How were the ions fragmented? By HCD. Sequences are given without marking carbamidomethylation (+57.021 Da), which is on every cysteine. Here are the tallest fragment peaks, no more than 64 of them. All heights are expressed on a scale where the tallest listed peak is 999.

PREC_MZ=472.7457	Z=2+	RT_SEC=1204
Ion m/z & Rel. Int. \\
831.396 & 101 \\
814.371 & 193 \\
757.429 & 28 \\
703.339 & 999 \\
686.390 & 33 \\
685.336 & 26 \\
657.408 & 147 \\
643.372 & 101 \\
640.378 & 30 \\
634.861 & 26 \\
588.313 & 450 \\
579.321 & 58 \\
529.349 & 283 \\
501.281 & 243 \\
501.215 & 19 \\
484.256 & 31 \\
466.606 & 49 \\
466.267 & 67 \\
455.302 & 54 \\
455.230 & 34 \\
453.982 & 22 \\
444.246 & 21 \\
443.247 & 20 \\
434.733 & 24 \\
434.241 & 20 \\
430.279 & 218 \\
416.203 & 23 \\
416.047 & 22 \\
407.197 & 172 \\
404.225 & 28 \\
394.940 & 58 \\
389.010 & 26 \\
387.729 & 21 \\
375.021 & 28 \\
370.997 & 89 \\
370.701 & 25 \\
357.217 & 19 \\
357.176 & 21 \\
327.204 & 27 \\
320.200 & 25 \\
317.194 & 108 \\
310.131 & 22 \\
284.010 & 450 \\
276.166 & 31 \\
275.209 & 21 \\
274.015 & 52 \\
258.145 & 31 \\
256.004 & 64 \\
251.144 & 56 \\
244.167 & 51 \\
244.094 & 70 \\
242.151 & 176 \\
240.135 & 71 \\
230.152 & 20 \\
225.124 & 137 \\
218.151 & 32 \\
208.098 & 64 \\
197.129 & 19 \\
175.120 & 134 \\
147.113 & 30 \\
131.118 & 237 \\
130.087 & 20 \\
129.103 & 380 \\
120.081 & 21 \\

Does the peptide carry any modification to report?
No reportable modification.

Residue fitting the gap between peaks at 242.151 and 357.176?
Between the peaks lies a gap of 115.025, matching aspartate (D), for which the residue mass is 115.027.

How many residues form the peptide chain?
Number of residues: 8.

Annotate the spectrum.
175.12: y1 +R | 276.17: y2 +T | 404.23: y3 +Q | 501.28: y4 +P | 251.14: y4++ | 588.31: y5 +S | 703.34: y6 +D | 831.40: y7 +Q | 416.20: y7++ | 242.15: b2 +LQ | 357.18: b3 +D | 484.26: y4-NH3 | 685.34: y6-H2O | 814.37: y7-NH3 | 407.20: y7-H2O++ | 225.12: b2-NH3 | 244.09: internal QD

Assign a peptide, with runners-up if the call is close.
LQDSPQTR
Confidence: 99%
Alternative assignments: none

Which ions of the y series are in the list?
y1, y2, y3, y4, y5, y6 and y7.

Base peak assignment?
mz=703.339; ion=y6; description=the last 6 residues (DSPQTR), charge 1+

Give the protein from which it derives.
DCC-interacting protein 13-beta (APPL2, Q8NEU8), residues 13 to 20.